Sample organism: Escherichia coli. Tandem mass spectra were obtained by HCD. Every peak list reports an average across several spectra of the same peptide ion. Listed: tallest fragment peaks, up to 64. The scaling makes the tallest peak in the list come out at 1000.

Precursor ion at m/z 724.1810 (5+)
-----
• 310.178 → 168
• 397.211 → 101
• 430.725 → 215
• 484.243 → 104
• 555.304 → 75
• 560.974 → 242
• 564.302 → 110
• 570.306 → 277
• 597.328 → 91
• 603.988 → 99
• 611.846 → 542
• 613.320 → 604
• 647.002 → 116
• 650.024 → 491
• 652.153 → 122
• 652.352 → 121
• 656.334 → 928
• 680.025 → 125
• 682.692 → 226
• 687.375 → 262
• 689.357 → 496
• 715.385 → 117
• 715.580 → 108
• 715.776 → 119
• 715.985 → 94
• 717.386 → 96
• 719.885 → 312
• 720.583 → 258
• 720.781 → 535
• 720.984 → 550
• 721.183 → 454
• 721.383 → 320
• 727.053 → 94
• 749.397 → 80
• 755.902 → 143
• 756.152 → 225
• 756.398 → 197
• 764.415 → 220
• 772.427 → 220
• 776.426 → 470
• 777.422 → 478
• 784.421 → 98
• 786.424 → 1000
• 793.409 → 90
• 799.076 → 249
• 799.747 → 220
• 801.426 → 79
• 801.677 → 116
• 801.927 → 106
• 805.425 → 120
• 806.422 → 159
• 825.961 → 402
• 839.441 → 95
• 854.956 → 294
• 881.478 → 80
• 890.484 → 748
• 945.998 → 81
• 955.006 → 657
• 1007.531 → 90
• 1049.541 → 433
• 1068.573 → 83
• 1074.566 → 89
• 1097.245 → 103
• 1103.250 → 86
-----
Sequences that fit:
1. FVDRGERPFVLGPTHEEVITDLIRNELSSYK, very strong, 99%
From protein: Proline--tRNA ligase (proS, P16659); Position in protein: 96-126; Order not fixed by the main ion series: F1-R7, P8-V10, L11-G12, P13-T14, T20-D21, I23-E26, Y30-K31
Assigned peaks: 310.18 y2; 397.21 y3; 430.73 b7 2+; 484.24 y4; 555.30 y9 2+; 570.31 b15 3+; 597.33 y5; 611.85 y10 2+; 613.32 b16 3+; 656.33 b17 3+; 682.69 y17 3+; 687.38 b12 2+; 689.36 b18 3+; 719.89 y12 2+; 720.58 p-H2O 5+; 720.78 p-NH3 5+; 720.98 p-NH3 5+ 13C; 721.18 p-NH3 5+ 13C2; 721.38 p-NH3 5+ 13C3; 727.05 b19 3+; 776.43 y13 2+; 777.42 b14-H2O 2+; 786.42 b14 2+; 799.08 b21 3+; 805.43 y21 3+; 825.96 y14 2+; 854.96 b15 2+; 881.48 y15-H2O 2+; 890.48 y15 2+; 946.00 y16-H2O 2+; 955.01 y16 2+; 1007.53 b26 3+; 1103.25 b29 3+